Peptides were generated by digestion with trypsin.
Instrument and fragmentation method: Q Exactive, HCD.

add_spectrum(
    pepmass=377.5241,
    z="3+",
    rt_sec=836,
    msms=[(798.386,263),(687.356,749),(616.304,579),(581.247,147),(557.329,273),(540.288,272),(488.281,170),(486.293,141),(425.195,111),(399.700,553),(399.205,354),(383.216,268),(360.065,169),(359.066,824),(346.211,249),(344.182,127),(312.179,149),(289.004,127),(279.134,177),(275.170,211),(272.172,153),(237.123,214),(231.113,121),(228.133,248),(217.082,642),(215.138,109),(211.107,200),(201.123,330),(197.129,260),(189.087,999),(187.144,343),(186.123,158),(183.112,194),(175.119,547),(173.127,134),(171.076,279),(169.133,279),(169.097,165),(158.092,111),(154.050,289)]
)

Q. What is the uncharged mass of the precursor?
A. 1129.550 Da. Working: subtract the proton mass 1.00728 from the m/z, then multiply by 3.

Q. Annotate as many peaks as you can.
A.
275.170 y3 +GAK
346.211 y4 +A
540.288 y6 +GH
687.356 y7 +F
344.182 y7^2
217.082 b2 +SE
201.123 y2-NH3
798.386 y8-NH3
399.700 y8-NH3^2
189.087 a2

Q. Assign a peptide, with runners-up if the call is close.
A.
- SEVQFGHAGAK (0.99)

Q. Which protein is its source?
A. ATP citrate synthase (LOC104236939, A0A1U7XQU0, Nicotiana sylvestris), residues 267 to 277 (other genes whose proteins hold it: 4).